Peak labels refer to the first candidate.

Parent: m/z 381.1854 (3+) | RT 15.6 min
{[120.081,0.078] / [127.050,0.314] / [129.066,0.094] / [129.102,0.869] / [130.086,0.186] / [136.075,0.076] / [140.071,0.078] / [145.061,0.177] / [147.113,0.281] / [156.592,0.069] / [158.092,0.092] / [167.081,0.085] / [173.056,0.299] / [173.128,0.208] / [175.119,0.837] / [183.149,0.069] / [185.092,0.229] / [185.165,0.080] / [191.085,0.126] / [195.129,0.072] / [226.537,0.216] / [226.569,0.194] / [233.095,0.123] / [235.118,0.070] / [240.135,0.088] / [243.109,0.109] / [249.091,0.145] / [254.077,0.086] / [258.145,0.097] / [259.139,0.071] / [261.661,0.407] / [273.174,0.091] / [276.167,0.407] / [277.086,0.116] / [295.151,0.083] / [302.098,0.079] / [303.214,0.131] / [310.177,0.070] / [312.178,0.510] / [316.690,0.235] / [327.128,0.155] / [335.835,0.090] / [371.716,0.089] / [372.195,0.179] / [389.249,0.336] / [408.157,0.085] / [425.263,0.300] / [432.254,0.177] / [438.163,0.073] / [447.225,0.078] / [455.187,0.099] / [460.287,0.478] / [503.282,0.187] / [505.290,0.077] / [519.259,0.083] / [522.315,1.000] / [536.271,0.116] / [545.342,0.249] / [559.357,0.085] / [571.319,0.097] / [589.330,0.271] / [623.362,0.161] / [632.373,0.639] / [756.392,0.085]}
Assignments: 175.119 (y1 +R); 312.178 (y2 +H); 156.592 (y2^2+); 425.263 (y3 +L); 522.315 (y4 +P); 261.661 (y4^2+); 623.362 (y5 +T); 277.086 (b2 +M[+15.9949]E); 158.092 (y1-NH3); 295.151 (y2-NH3); 505.290 (y4-NH3); 327.128 (b4-CH4SO); 455.187 (b5-CH4SO); 249.091 (a2); 243.109 (int GGQ)
Best match: M[+15.9949]EGGQTPLHR (99%)
Mass error: -0.2 ppm
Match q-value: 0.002
Source protein: Large ribosomal subunit protein uL15 (rplO, H9UD78)
Protein's organism: Fervidobacterium pennivorans
Neutral mass: 1140.534 Da
Residues the ladder does not order: M1-E2, G3-Q5

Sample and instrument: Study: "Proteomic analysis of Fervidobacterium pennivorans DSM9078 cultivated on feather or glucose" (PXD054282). Organism(s): Fervidobacterium pennivorans DSM 9078. Peptides were produced with trypsin as the protease. Acquisition was done on Orbitrap Exploris 480.